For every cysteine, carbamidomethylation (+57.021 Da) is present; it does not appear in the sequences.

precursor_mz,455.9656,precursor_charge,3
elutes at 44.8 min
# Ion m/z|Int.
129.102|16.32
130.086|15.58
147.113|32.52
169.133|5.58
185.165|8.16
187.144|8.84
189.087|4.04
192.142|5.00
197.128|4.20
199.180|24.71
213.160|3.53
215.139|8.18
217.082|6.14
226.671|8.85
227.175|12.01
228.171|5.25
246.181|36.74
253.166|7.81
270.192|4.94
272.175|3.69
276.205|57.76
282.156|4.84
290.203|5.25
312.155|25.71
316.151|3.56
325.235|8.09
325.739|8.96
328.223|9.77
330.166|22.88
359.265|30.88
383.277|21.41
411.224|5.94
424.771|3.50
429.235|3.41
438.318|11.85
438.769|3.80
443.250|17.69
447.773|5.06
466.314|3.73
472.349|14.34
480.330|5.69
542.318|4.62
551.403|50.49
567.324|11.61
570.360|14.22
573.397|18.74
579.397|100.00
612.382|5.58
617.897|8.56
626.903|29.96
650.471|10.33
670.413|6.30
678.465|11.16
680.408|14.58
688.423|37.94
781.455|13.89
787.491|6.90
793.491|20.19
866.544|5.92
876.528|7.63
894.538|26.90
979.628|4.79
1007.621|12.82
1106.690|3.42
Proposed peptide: LLRPVVDTILVK
ID confidence: 99%
Close rivals: none in contention
Molecular formula: C64H116N16O16; Mass error: -0.4 ppm; Bonds covered: 11 of 11; Protein's organism: Mus musculus
Identified fragments: 129.10 [y1-18] | 130.09 [y1-17] | 147.11 [y1] | 169.13 [internal PV-28] | 185.17 [internal LV-28] | 187.14 [internal TI-28] | 189.09 [internal DT-28] | 192.14 [b3^2+] | 197.13 [internal PV] | 199.18 [a2] | 213.16 [internal LV] | 215.14 [internal TI] | 217.08 [internal DT] | 227.18 [b2] | 228.17 [y2-18] | 246.18 [y2] | 270.19 [internal LR] | 290.20 [b5^2+] | 312.16 [internal DTI-18] | 316.15 [internal VDT] | 328.22 [internal TIL] | 330.17 [internal DTI] | 359.27 [y3] | 383.28 [b3] | 411.22 [internal PVVD] | 429.24 [internal VDTI] | 438.77 [b8-18^2+] | 443.25 [internal DTIL] | 447.77 [b8^2+] | 466.31 [internal LRPV] | 472.35 [y4] | 480.33 [b4] | 551.40 [a5] | 570.36 [y10^2+] | 573.40 [y5] | 579.40 [b5] | 617.90 [y11-18^2+] | 626.90 [y11^2+] | 650.47 [a6] | 670.41 [y6-18] | 678.47 [b6] | 688.42 [y6] | 787.49 [y7] | 793.49 [b7] | 866.54 [a8] | 876.53 [b8-18] | 894.54 [b8] | 979.63 [a9] | 1007.62 [b9]

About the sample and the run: The origin of the sample is Mus musculus. Conditions of this sample: material: keratinocytes; genotype: Cre-inducible TurboID-MAP3K1 transgenic. Proteins were subjected to digestion with trypsin. Instrument = Orbitrap Eclipse; fragmentation = HCD.